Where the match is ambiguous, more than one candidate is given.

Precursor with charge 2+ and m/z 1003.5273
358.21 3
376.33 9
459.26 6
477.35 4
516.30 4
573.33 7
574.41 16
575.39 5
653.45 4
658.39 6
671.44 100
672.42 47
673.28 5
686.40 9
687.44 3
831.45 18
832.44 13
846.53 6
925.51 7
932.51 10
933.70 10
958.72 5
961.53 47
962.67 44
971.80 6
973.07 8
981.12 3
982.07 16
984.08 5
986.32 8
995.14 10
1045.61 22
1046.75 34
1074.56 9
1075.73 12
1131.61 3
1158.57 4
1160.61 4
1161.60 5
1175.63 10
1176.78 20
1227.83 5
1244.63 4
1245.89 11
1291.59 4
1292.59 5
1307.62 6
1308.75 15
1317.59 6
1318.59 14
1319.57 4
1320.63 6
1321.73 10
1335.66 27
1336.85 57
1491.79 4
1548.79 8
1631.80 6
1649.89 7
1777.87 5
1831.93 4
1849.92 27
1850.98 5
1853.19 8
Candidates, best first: {"[+229.1629]-GATGGLC[+57.0215]DLTC[+57.0215]PPTK[+229.1629]": "firm"}
Theoretical neutral mass: 2005.0378 Da | Error: +1.1 ppm | Share of listed intensity explained: 52% | Protein match: Mucin-5B (MUC5B, Q9HC84) | Species: Homo sapiens | Measured neutral mass: 2005.040 Da | Order not shown by the fragments: G1-A2
Peak identities: y1+ (376.33) | y2+ (477.35) | y3+ (574.41) | y4+ (671.44) | y5+ (831.45) | y6+ (932.51) | y7+ (1045.61) | y8+ (1160.61) | y9+ (1320.63) | b2+ (358.21) | b3+ (459.26) | b4+ (516.30) | b5+ (573.33) | b6+ (686.40) | b7+ (846.53) | b8+ (961.53) | b9+ (1074.56) | b10+ (1175.63) | b11+ (1335.66) | y4-H2O+ (653.45) | y13-NH3+ (1631.80) | b10-NH3+ (1158.57) | b11-H2O+ (1317.59) | b11-NH3+ (1318.59) | a6+ (658.39) | a11+ (1307.62) | y3+ iso1 (575.39) | y4+ iso1 (672.42) | b6+ iso1 (687.44) | b11-NH3+ iso1 (1319.57)

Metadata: Organism: Homo sapiens. The sample: material: bronchoalveolar lavage fluid supernatant; mixed groups: active TB pretreatment and end of treatment in one TMT set; extract: albumin and IgG depleted, C18 StageTip fractionated peptides; fraction: fraction 3. The proteins were cleaved with trypsin. Instrument: Orbitrap Fusion Lumos; fragmentation: CID. Fragments were measured at unit resolution, so match them within 0.5 m/z.